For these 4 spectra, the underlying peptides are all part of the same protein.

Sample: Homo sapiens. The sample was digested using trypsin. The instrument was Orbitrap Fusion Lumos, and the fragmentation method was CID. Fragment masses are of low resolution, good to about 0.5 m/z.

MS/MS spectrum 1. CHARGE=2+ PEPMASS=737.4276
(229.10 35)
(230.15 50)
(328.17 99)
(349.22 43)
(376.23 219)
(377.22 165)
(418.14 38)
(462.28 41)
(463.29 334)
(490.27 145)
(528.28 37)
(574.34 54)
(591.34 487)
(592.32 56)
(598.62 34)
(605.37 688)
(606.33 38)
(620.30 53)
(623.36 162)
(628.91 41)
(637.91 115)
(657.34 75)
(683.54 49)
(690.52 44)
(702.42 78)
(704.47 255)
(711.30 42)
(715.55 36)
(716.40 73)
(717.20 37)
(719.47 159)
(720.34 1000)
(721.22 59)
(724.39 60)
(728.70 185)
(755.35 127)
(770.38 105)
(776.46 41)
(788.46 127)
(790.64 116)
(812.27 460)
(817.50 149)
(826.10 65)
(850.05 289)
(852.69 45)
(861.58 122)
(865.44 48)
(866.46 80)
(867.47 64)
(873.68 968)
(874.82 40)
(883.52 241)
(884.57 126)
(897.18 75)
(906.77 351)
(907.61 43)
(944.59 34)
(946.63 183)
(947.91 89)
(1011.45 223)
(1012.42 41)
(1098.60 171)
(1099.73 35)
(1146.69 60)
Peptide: AQQSLELIQSK(tmt) (secure)
Annotation: 328.17 b(3), 376.23 y(1), 463.29 y(2), 528.28 b(5), 574.34 y(3)-NH3, 591.34 y(3), 592.32 y(3) iso1, 637.91 y(9)²⁺, 657.34 b(6), 704.47 y(4), 728.70 parent-H2O²⁺, 770.38 b(7), 817.50 y(5), 865.44 b(8)-H2O, 866.46 b(8)-NH3, 883.52 b(8), 884.57 b(8) iso1, 946.63 y(6), 1011.45 b(9), 1012.42 b(9) iso1, 1098.60 b(10), 1099.73 b(10) iso1, 1146.69 y(8)

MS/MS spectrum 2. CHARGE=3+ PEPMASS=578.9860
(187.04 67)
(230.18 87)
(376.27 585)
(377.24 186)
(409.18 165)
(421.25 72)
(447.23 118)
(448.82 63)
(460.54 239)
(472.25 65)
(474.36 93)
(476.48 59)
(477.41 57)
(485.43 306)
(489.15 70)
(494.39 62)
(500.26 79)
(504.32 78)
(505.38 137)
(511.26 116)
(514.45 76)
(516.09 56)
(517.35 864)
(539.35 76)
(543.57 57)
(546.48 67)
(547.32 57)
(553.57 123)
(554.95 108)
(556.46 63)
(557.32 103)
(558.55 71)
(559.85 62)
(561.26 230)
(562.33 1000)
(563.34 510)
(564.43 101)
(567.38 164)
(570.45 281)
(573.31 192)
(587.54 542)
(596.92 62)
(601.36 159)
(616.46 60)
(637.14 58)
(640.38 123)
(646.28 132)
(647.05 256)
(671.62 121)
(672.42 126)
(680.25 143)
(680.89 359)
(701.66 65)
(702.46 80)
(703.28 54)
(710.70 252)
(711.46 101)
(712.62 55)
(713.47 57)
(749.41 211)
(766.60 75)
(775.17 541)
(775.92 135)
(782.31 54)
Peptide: SVEQEENK(tmt)WK(tmt) (secure)
Annotation: 187.04 b(2), 376.27 y(1), 377.24 y(1) iso1, 460.54 y(3)²⁺, 517.35 y(4)²⁺ or y(8)³⁺, 562.33 y(2), 587.54 b(8)²⁺, 646.28 y(6)²⁺, 680.25 b(9)²⁺, 710.70 y(7)²⁺, 775.17 y(8)²⁺

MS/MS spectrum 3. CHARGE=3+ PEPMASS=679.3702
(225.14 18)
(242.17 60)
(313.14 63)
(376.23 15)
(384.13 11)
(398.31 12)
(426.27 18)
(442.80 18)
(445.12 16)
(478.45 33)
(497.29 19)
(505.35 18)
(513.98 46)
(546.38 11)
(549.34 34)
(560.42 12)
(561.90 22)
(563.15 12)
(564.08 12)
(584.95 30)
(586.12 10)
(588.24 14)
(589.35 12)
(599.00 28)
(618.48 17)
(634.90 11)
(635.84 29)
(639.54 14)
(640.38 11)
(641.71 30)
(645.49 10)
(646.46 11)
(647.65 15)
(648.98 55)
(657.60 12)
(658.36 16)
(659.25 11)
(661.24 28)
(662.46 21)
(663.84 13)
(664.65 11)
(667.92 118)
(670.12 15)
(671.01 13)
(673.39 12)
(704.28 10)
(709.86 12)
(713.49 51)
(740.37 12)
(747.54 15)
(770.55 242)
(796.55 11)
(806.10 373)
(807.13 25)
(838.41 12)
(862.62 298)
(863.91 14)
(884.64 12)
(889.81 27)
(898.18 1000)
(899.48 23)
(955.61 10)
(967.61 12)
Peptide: LQALANEQAAAAHELEK(tmt) (secure)
Annotation: 242.17 b(2), 313.14 b(3), 478.45 y(6)²⁺, 549.34 y(8)²⁺, 584.95 y(9)²⁺, 599.00 y(15)³⁺, 641.71 y(16)³⁺, 648.98 y(10)²⁺, 713.49 y(11)²⁺, 770.55 y(12)²⁺, 806.10 y(13)²⁺, 862.62 y(14)²⁺, 898.18 y(15)²⁺

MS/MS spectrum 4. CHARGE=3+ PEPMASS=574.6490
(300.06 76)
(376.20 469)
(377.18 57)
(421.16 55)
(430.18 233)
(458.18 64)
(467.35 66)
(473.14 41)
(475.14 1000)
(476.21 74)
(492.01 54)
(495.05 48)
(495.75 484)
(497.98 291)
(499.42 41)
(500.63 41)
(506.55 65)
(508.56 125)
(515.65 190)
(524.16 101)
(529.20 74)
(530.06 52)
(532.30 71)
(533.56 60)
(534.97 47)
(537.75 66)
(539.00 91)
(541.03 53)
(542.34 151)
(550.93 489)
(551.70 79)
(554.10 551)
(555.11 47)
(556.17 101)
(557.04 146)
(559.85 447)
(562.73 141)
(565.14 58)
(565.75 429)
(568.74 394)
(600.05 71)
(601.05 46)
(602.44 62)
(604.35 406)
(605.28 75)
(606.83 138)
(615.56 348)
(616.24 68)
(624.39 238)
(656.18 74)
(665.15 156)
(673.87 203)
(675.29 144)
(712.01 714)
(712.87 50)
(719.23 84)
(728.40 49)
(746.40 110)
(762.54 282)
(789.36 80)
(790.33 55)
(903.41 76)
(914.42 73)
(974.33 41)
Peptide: TETDK(tmt)ENAEVK(tmt) (secure)
Annotation: 376.20 y(1), 377.18 y(1) iso1, 467.35 b(6)²⁺, 475.14 y(2), 476.21 y(2) iso1, 497.98 y(9)³⁺, 515.65 b(7)-NH3²⁺ or b(7)-H2O²⁺, 524.16 b(7)²⁺, 550.93 b(8)-H2O²⁺, 559.85 b(8)²⁺, 568.74 parent-H2O³⁺, 604.35 y(3), 605.28 y(3) iso1, 624.39 b(9)²⁺, 673.87 b(10)²⁺, 675.29 y(4), 746.40 y(9)²⁺, 789.36 y(5)

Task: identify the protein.
Kinectin (KTN1, Q86UP2).

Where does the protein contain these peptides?
TETDKENAEVK (273-283), LQALANEQAAAAHELEK (654-670), SVEQEENKWK (1156-1165), AQQSLELIQSK (1286-1296).

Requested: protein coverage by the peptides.
The coverage comes to 49 of 1357 residues, or 4%.